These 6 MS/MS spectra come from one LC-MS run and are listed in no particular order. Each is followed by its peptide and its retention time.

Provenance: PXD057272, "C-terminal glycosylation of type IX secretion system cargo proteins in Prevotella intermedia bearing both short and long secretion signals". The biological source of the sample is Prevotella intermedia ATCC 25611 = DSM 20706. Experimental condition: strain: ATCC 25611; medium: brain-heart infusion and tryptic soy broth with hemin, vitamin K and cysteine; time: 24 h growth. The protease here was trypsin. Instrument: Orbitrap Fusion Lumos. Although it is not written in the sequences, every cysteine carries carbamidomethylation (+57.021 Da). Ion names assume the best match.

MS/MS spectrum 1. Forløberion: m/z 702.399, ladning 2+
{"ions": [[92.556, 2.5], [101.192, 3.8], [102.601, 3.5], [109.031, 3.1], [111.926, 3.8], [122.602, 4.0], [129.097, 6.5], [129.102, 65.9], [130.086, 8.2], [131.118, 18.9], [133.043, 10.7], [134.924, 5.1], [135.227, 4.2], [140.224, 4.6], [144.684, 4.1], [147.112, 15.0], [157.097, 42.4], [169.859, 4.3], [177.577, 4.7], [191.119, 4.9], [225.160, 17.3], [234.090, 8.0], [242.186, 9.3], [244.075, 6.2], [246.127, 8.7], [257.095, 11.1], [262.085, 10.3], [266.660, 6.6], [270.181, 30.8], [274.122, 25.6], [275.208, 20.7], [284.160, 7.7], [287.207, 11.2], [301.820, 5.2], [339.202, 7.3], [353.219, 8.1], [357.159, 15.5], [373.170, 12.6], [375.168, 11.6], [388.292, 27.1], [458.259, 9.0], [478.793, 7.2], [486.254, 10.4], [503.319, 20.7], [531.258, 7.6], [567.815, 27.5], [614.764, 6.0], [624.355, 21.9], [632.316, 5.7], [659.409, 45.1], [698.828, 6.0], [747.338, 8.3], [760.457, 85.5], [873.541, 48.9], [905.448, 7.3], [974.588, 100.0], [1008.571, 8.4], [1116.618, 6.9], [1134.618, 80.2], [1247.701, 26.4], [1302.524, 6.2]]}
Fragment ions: 147.11 [y1 +K] | 275.21 [y2 +K] | 388.29 [y3 +I] | 503.32 [y4 +D] | 659.41 [y6 +GV] | 760.46 [y7 +T] | 873.54 [y8 +I] | 974.59 [y9 +T] | 1134.62 [y10 +C] | 567.82 [y10²⁺] | 1247.70 [y11 +L] | 624.36 [y11²⁺] | 157.10 [b2 +GV] | 270.18 [b3 +L] | 531.26 [b5 +CT] | 130.09 [y1-NH3] | 478.79 [y9-H2O²⁺] | 1116.62 [y10-H2O] | 129.10 [a2] | 242.19 [a3] | 234.09 [internal CT-CO] | 244.08 [internal CT-H2O] | 246.13 [internal LC-CO] | 262.09 [internal CT] | 274.12 [internal LC] | 357.16 [internal LCT-H2O] | 373.17 [internal TGVD] | 375.17 [internal LCT] | 133.04 [imm. C(cam)]
First choice: GVLCTITGVDIKK - almost certain, 99%
Retention time: 34.9 min

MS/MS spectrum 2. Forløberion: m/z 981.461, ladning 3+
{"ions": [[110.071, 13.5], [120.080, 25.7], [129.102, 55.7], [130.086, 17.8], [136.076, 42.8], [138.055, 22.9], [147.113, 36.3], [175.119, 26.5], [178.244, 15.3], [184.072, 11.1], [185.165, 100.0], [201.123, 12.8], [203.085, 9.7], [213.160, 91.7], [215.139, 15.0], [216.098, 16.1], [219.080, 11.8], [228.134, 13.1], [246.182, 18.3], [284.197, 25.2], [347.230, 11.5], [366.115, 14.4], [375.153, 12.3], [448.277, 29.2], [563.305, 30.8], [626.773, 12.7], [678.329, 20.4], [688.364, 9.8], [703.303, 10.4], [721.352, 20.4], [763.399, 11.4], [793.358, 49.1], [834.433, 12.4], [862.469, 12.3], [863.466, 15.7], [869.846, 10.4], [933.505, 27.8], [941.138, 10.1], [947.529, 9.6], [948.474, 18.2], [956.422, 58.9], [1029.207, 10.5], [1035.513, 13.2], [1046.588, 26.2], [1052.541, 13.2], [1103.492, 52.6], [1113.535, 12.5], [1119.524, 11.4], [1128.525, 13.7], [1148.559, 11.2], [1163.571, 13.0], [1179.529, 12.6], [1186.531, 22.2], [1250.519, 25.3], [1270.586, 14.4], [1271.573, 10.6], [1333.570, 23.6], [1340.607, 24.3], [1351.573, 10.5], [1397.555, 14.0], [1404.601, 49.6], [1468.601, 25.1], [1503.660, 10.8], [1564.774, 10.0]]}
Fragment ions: 147.11 [y1 +K] | 246.18 [y2 +V] | 347.23 [y3 +T] | 448.28 [y4 +T] | 563.31 [y5 +D] | 678.33 [y6 +D] | 793.36 [y7 +D] | 956.42 [y8 +Y] | 1103.49 [y9 +F] | 1250.52 [y10 +M[+15.9949]] | 1397.56 [y11 +M[+15.9949]] | 1468.60 [y12 +A] | 213.16 [b2 +VI] | 284.20 [b3 +A] | 862.47 [b8] | 933.51 [b9 +A] | 1046.59 [b10 +L] | 688.36 [b13²⁺ +NSQ] | 129.10 [y1-H2O] | 130.09 [y1-NH3] | 1186.53 [y10-CH4SO] | 1333.57 [y11-CH4SO] | 1404.60 [y12-CH4SO] | 1503.66 [y13-CH4SO] | 1340.61 [b24-NH3²⁺] | 185.17 [a2] | 201.12 [internal TV] | 216.10 [internal SQ] | 219.08 [internal AM[+15.9949]] | 228.13 [internal LN] | 366.12 [internal AM[+15.9949]M[+15.9949]] | 375.15 [internal ATSD] | 120.08 [imm. F] | 136.08 [imm. Y]
First choice: VIATSDKFALNSQVAM[+15.9949]M[+15.9949]FYDDDTTVK - almost certain, 99%
Retention time: 43.7 min

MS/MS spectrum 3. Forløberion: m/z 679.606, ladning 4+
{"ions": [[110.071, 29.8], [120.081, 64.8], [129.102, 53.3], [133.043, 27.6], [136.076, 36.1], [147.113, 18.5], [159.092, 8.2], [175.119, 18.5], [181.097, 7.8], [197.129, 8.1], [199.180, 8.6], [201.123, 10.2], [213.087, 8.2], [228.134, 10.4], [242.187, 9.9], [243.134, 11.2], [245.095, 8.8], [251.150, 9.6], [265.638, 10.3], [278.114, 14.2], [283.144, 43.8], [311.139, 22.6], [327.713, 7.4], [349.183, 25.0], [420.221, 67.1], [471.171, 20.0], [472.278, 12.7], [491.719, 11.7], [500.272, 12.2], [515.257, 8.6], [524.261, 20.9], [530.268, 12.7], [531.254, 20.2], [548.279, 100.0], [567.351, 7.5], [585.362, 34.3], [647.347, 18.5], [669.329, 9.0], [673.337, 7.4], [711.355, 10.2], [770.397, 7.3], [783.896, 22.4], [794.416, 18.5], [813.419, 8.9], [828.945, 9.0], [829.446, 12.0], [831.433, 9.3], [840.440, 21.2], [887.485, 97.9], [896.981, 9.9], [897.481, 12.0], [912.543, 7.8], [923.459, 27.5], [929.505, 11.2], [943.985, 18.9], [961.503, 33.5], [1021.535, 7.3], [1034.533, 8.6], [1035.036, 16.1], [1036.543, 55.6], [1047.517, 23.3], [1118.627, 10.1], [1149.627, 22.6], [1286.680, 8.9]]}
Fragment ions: 175.12 [y1 +R] | 349.18 [y3 +SS] | 420.22 [y4 +A] | 548.28 [y5 +Q] | 647.35 [y6 +V] | 794.42 [y7 +F] | 923.46 [y8 +E] | 1036.54 [y9 +I] | 1149.63 [y10 +I] | 1286.68 [y11 +H] | 828.95 [y14²⁺ +EIQ] | 943.99 [y16²⁺ +TE] | 242.19 [b2 +IK] | 472.28 [b4 +ET] | 585.36 [b5 +L] | 829.45 [b7 +PM[+15.9949]] | 530.27 [b9²⁺ +TE] | 783.90 [b13²⁺] | 840.44 [b14²⁺ +I] | 896.98 [b15²⁺ +I] | 961.50 [b16²⁺ +E] | 1035.04 [b17²⁺ +F] | 531.25 [y5-NH3] | 265.64 [y5-H2O²⁺] | 567.35 [b5-H2O] | 831.43 [b14-H2O²⁺] | 228.13 [internal VQ] | 243.13 [internal EI] | 245.10 [internal PM[+15.9949]] | 251.15 [internal HI] | 110.07 [imm. H] | 120.08 [imm. F] | 897.48 [b15²⁺ iso1]
First choice: IKETLPM[+15.9949]TEEIQHIIEFVQASSR - almost certain, 99%
Retention time: 50.2 min

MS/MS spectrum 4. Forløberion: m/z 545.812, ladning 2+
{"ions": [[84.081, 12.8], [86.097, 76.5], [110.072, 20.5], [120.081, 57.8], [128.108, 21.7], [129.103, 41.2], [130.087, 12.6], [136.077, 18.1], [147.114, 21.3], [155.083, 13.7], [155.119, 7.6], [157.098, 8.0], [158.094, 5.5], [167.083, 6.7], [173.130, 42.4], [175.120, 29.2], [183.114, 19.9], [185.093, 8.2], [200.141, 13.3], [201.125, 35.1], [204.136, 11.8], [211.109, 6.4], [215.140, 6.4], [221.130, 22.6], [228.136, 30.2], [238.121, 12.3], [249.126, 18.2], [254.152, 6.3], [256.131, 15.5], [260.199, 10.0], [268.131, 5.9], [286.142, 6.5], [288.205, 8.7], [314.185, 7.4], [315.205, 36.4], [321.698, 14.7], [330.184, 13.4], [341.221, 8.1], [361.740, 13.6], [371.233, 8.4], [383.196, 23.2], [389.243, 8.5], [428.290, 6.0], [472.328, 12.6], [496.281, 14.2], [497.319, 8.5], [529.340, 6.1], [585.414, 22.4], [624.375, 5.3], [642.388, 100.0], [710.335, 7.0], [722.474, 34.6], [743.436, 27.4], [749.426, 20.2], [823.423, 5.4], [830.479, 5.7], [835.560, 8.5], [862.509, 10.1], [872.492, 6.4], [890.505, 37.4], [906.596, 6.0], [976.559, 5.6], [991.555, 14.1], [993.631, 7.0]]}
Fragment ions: 147.11 [y1 +K] | 260.20 [y2 +L] | 389.24 [y3 +E] | 642.39 [y6 +PGV] | 321.70 [y6²⁺] | 743.44 [y7 +T] | 890.51 [y8 +F] | 991.56 [y9 +T] | 496.28 [y9²⁺] | 201.13 [b2 +VT] | 129.10 [y1-H2O] | 130.09 [y1-NH3] | 371.23 [y3-H2O] | 624.38 [y6-H2O] | 872.49 [y8-H2O] | 183.11 [b2-H2O] | 330.18 [b3-H2O] | 173.13 [a2] | 155.08 [internal PG] | 157.10 [internal GV] | 221.13 [internal TF-CO] | 238.12 [internal TPG-H2O] | 249.13 [internal TF] | 254.15 [internal PGV] | 256.13 [internal TPG] | 268.13 [internal GVE-H2O] | 286.14 [internal GVE] | 383.20 [internal PGVE] | 84.08 [imm. K-NH3] | 86.10 [imm. L/I] | 120.08 [imm. F]
First choice: VTFTPGVELK - almost certain, 99%
Retention time: 37.0 min

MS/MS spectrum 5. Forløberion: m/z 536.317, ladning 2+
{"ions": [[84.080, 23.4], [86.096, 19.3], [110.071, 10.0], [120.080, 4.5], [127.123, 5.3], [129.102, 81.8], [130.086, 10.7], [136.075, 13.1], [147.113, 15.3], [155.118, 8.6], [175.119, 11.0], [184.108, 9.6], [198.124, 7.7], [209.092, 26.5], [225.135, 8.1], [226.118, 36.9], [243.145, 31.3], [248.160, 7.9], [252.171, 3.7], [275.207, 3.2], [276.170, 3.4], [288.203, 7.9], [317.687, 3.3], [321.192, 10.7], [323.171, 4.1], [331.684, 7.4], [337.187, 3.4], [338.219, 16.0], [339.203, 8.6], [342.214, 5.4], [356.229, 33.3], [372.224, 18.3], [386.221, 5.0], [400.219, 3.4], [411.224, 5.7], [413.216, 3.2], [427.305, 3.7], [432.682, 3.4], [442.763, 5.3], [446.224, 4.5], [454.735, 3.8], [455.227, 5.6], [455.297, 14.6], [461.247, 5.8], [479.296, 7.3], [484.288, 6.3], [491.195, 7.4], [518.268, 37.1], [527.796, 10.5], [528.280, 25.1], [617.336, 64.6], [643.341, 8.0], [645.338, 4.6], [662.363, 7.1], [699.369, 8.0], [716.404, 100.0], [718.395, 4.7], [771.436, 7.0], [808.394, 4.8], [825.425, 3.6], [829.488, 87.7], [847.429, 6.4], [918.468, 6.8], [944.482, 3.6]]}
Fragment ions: 175.12 [y1 +R] | 461.25 [y4 +SQA] | 518.27 [y5 +G] | 617.34 [y6 +V] | 716.40 [y7 +V] | 829.49 [y8 +L] | 479.30 [y9²⁺ +K] | 243.15 [b2 +NK] | 356.23 [b3 +L] | 455.30 [b4 +V] | 225.14 [b2-H2O] | 226.12 [b2-NH3] | 338.22 [b3-H2O] | 339.20 [b3-NH3] | 427.31 [a4] | 84.08 [imm. K-NH3] | 86.10 [imm. L/I]
First choice: NKLVVGSQAR - almost certain, 99%
Probably co-isolated: ADIKDGVPQK (2+, m/z 535.80): 147.11 [y1] | 372.22 [y3] | 643.34 [y6] | 699.37 [b7] | 771.44 [y7]
Retention time: 20.6 min

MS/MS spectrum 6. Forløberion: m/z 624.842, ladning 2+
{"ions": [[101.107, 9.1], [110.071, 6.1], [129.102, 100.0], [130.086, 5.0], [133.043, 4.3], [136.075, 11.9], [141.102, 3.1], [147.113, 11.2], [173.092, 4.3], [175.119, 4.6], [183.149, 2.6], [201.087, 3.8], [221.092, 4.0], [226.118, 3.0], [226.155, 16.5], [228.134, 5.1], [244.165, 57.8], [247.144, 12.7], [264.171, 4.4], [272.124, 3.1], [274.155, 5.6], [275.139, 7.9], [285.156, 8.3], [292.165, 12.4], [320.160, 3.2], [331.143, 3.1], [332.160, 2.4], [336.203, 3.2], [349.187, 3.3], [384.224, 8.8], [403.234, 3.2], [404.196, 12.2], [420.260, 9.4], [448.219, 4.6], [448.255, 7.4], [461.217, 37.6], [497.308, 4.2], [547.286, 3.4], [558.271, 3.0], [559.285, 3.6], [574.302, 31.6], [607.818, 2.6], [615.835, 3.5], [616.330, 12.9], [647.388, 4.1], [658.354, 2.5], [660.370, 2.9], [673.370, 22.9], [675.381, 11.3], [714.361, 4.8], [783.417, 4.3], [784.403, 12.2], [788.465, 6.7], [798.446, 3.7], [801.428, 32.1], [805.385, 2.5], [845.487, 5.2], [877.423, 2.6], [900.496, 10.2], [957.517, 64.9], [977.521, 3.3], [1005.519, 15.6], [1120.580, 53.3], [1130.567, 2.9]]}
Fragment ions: 147.11 [y1 +K] | 244.17 [y2 +P] | 404.20 [y3 +C] | 461.22 [y4 +G] | 574.30 [y5 +I] | 673.37 [y6 +V] | 801.43 [y7 +Q] | 900.50 [y8 +V] | 957.52 [y9 +G] | 1120.58 [y10 +Y] | 292.17 [b2 +KY] | 349.19 [b3 +G] | 448.26 [b4 +V] | 675.38 [b6 +QV] | 788.47 [b7 +I] | 845.49 [b8 +G] | 1005.52 [b9 +C] | 129.10 [y1-H2O] | 130.09 [y1-NH3] | 226.16 [y2-H2O] | 784.40 [y7-NH3] | 274.16 [b2-H2O] | 275.14 [b2-NH3] | 332.16 [b3-NH3] | 559.29 [b5-NH3] | 658.35 [b6-NH3] | 101.11 [a1] | 264.17 [a2] | 420.26 [a4] | 647.39 [a6] | 977.52 [a9] | 615.84 [prec-H2O²⁺] | 616.33 [prec-NH3²⁺] | 221.09 [internal YG] | 228.13 [internal VQ] | 285.16 [internal GVQ] | 320.16 [internal YGV] | 331.14 [internal IGC] | 384.22 [internal GVQV] | 448.22 [internal YGVQ] | 133.04 [imm. C(cam)] | 136.08 [imm. Y]
First choice: KYGVQVIGCPK - almost certain, 99%
Retention time: 26.4 min